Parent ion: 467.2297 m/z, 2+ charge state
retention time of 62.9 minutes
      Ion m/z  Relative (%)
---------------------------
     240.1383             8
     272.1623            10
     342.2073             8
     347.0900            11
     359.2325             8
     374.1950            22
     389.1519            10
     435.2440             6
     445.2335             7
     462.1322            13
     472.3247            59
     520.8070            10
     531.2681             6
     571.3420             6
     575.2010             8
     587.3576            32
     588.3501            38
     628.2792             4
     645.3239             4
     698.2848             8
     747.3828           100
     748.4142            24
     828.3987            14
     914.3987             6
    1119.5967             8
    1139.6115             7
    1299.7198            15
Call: DAC[+57.0215]DLALR (fairly confident, 90%)
PTMs: carbamidomethylation on C3; Molecular formula: C37H64N12O14S; Mass error: +6.7 ppm; Matched intensity: 52%; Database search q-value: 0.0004; Precursor neutral mass: 932.445 Da
Annotated peaks:
  747.3828 y6
  472.3247 y4
  587.3576 y5
  374.1950 y6 2+
  462.1322 b4
  389.1519 internal C[+57.0215]DL

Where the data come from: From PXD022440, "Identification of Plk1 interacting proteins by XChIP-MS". Sample organism: Xenopus laevis. Formaldehyde cross-linked nuclei, sonication, immunoprecipitation with anti-Plk1 or pre-immune serum on protein A Sepharose, short SDS-PAGE, in-gel trypsin digestion; nanoRSLC C18 75 cm, 180 min gradient, TripleTOF 4600, DDA top 20 CID. Recorded for this sample: material: chromatin immunoprecipitate from sperm nuclei replicated in egg extract; extract: formaldehyde cross-linked chromatin immunoprecipitation, in-gel tryptic digest. The proteins were cleaved with trypsin. Acquisition was done on TripleTOF 4600.